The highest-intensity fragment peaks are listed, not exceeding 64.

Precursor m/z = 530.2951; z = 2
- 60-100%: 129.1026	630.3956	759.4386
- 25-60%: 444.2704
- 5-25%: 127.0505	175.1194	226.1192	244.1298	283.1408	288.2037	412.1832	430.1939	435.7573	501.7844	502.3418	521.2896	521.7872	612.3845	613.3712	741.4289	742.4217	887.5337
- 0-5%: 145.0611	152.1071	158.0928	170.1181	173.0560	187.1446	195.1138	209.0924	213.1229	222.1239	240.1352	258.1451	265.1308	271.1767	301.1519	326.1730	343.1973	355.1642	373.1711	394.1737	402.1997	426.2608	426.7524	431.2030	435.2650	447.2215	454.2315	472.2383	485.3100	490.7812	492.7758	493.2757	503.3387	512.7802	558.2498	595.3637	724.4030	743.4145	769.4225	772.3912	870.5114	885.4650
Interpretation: GDKEQK(hib)LR
P(correct): 0.90
Other possibilities: none
Calculated monoisotopic mass: 1058.5720 Da
Backbone bonds with an ion: 7 of 7
From protein: Calcineurin subunit B type 1 (Ppp3r1, Q63810)
Location: 86-93
Observed mass: 1058.576 Da
Residues the ladder does not order: none
Fragment matches:
* 175.12 = y1
* 288.20 = y2
* 502.34 = y3
* 630.40 = y4
* 759.44 = y5
* 887.53 = y6
* 444.27 = y6 2+
* 501.78 = y7 2+
* 173.06 = b2
* 301.15 = b3
* 430.19 = b4
* 558.25 = b5
* 772.39 = b6
* 885.47 = b7
* 158.09 = y1-NH3
* 271.18 = y2-NH3
* 485.31 = y3-NH3
* 612.38 = y4-H2O
* 613.37 = y4-NH3
* 741.43 = y5-H2O
* 870.51 = y6-NH3
* 435.27 = y6-H2O 2+
* 435.76 = y6-NH3 2+
* 492.78 = y7-H2O 2+
* 493.28 = y7-NH3 2+
* 283.14 = b3-H2O
* 412.18 = b4-H2O
* 145.06 = a2
* 402.20 = a4
* 521.29 = precursor-H2O 2+
* 521.79 = precursor-NH3 2+
* 240.14 = internal KE-H2O
* 244.13 = internal DK
* 258.15 = internal KE
* 343.20 = internal QK(hib)
* 355.16 = internal DKE-H2O
* 373.17 = internal DKE
* 454.23 = internal EQK(hib)-H2O
* 472.24 = internal EQK(hib)

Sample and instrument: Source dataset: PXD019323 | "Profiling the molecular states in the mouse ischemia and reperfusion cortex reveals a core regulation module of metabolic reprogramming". Species: Mus musculus. enzyme=trypsin. Spectra were recorded on Q Exactive Plus using HCD fragmentation.